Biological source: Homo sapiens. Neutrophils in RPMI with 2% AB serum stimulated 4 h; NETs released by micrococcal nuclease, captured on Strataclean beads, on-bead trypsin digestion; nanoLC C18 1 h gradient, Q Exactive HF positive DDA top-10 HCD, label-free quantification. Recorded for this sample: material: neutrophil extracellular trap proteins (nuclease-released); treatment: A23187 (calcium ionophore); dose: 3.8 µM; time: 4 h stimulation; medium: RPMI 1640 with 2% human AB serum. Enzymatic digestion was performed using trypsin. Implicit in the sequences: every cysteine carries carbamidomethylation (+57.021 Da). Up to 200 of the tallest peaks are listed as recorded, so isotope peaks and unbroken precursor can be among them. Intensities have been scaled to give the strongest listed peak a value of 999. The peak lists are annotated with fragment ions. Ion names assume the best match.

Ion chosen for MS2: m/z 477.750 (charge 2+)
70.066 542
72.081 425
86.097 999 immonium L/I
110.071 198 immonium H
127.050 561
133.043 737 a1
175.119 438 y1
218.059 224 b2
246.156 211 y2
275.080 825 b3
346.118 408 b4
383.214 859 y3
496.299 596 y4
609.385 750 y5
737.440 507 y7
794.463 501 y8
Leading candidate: CGGALIHAR [very high, 99%]
Modified residues: only the fixed ones | Chemical formula: C39H67N15O11S | Calculated monoisotopic mass: 953.4865 Da | Matched intensity: 83% | Backbone bonds with an ion: 8 of 8 | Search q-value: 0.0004 | Neutral mass: 953.485 Da | Residues whose order the peaks leave open: none